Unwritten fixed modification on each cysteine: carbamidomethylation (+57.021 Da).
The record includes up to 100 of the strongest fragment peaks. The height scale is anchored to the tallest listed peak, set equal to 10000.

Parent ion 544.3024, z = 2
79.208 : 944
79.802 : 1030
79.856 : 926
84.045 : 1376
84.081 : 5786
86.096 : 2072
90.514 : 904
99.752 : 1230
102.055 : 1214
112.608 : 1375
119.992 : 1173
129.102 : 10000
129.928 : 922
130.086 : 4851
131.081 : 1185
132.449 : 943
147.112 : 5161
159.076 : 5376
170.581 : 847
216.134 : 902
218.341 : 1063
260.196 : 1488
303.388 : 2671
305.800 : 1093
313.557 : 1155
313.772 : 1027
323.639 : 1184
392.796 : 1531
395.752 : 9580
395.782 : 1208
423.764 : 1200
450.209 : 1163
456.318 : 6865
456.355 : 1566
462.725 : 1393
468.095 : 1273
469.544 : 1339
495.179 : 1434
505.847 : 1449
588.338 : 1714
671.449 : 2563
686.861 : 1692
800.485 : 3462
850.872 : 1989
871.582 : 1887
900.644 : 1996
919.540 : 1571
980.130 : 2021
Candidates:
#1 TGEESKPVLK 99%
Modified residues: none | Calculated mass: 1086.5921 Da | Precursor error: -1.7 ppm | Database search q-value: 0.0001 | Protein match: Sodium/potassium-transporting ATPase subunit alpha (G4VGA5) | Location: 429-438 | Taxon: Schistosoma mansoni | Measured neutral mass: 1086.590 Da | Stretches of unproven order: T1-G2, S5-K6, P7-V8
Matched peaks: 84.045 is imm E-18, 84.081 is imm K-17, 86.096 is imm L/I, 102.055 is imm E, 129.102 is y1-18, 130.086 is y1-17, 131.081 is a2, 147.112 is y1, 159.076 is b2, 260.196 is y2, 456.318 is y4, 671.449 is y6, 800.485 is y7

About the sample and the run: Taxonomy: Schistosoma mansoni. Recorded for this sample: material: esophageal fragment of adult worm; time: adult, 45 days after mouse infection. The peptides come from proteins digested with trypsin. Spectra were acquired on Q Exactive HF.